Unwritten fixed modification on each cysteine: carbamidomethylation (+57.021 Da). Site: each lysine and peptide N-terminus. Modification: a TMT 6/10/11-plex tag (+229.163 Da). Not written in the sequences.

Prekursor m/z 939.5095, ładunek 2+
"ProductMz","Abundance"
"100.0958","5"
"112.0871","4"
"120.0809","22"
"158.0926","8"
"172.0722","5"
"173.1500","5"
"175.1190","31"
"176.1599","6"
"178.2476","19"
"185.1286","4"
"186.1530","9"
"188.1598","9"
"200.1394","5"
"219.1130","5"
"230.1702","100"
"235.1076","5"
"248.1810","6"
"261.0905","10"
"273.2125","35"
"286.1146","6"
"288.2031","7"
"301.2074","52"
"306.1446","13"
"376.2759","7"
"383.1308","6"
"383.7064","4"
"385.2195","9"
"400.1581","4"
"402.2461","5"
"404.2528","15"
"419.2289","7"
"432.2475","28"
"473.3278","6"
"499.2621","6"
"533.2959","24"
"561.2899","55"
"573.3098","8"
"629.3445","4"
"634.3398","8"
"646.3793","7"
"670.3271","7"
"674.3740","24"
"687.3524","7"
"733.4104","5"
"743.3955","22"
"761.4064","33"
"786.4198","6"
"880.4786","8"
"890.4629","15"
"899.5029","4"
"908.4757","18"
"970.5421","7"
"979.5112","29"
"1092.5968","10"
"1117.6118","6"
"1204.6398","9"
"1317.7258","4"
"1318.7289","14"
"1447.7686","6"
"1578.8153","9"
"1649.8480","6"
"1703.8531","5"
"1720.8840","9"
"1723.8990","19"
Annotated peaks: [(175.1190, "y1 +R"), (288.2031, "y2 +I"), (402.2461, "y3 +N"), (573.3098, "y5 +GN"), (687.3524, "y6 +N"), (786.4198, "y7 +V"), (899.5029, "y8 +L"), (970.5421, "y9 +A"), (1117.6118, "y10 +F"), (1204.6398, "y11 +S"), (1317.7258, "y12 +L"), (301.2074, "b1 +A"), (432.2475, "b2 +M"), (561.2899, "b3 +E"), (674.3740, "b4 +L"), (761.4064, "b5 +S"), (908.4757, "b6 +F"), (979.5112, "b7 +A"), (1092.5968, "b8 +L"), (158.0926, "y1-17"), (385.2195, "y3-17"), (499.2621, "y4-17"), (670.3271, "y6-17"), (743.3955, "b5-18"), (890.4629, "b6-18"), (273.2125, "a1"), (404.2528, "a2"), (533.2959, "a3"), (646.3793, "a4"), (733.4104, "a5"), (880.4786, "a6"), (172.0722, "int. NG"), (185.1286, "int. AL"), (219.1130, "int. FA"), (235.1076, "int. SF"), (261.0905, "int. ME"), (286.1146, "int. NGN"), (306.1446, "int. SFA"), (400.1581, "int. NGNN"), (419.2289, "int. LSFA"), (112.0871, "imm(R-17)"), (120.0809, "imm(F)"), (230.1702, "cleaved tag")]
ID: AMELSFALVNGNNIR
Est. probability: 99%
Mods: only the fixed ones; Error: +0.7 ppm; Observed mass: 1877.004 Da; Order not fixed by the main ion series: G11-N12

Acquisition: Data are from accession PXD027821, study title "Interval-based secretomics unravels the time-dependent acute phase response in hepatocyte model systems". In terms of species, the sample is from Homo sapiens. Sample conditions: material: secretome (cell culture supernatant). Digest: trypsin. Data were collected on Q Exactive.